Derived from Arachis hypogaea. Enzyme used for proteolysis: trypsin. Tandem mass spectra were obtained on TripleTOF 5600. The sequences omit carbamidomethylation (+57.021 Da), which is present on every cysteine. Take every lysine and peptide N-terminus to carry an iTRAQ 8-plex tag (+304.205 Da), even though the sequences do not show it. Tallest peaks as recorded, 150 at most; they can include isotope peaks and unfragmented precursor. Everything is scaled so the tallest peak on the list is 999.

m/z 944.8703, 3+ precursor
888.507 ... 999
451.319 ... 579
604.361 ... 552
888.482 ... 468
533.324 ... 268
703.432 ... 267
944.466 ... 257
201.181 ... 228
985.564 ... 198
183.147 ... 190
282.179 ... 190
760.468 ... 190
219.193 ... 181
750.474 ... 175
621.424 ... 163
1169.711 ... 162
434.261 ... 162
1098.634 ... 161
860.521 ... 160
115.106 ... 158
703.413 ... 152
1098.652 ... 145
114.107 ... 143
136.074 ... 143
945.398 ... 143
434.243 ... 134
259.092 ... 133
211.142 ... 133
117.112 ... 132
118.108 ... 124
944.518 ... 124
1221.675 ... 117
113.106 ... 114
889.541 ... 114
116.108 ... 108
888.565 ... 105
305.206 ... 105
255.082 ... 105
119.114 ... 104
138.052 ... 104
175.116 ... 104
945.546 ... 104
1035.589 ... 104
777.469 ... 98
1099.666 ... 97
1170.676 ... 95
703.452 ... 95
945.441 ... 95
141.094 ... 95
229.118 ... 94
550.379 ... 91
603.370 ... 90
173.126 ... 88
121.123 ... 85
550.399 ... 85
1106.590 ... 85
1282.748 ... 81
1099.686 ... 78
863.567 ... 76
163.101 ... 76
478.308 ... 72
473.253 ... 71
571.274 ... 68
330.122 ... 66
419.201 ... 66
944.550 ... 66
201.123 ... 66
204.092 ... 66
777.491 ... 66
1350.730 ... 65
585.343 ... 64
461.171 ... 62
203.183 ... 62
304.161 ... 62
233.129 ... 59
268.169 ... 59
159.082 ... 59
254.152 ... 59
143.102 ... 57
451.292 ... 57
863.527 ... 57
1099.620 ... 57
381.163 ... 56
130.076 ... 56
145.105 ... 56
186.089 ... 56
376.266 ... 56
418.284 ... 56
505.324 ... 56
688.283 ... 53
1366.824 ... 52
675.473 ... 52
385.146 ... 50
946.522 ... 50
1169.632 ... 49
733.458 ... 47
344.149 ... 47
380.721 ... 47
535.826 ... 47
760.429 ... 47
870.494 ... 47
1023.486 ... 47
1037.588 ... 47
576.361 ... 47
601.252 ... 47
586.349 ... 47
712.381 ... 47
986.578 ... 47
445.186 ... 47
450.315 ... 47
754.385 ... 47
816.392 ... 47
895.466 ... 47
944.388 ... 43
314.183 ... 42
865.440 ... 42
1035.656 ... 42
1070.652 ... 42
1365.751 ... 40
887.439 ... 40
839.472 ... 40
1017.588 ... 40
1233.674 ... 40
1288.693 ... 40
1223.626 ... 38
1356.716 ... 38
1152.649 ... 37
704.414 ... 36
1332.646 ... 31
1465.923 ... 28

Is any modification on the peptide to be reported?
No, none to report.

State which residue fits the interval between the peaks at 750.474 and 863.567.
The gap comes to 113.093. The residue that fits is leucine or isoleucine (L/I), residue mass 113.084.

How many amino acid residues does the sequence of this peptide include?
Its length is 22 residues.

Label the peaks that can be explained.
b6 (888.507); y1 (451.319); b3 (604.361); b2 (533.324); b4 (703.432); b7 (985.564); y4 (750.474); y3 (621.424); b1 (434.261); a6 (860.521); reporter ion (115.106); b8 (1098.652); reporter ion (114.107); reporter ion (117.112); reporter ion (118.108); y9 (1221.675); reporter ion (113.106); reporter ion (116.108); reporter ion (119.114); y7 (1035.589); y2 (550.379); reporter ion (121.123); y19-NH3 2+ (1106.590); b10 (1282.748); y5 (863.567); y10 (1350.730); a2 (505.324); b6-H2O (870.494); a3 (576.361); a8 (1070.652); y7-H2O (1017.588); b9-NH3 (1152.649)

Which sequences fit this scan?
EVAVGQPIAITVEDAGDIEAVK
How sure: very high
Other contenders: nothing close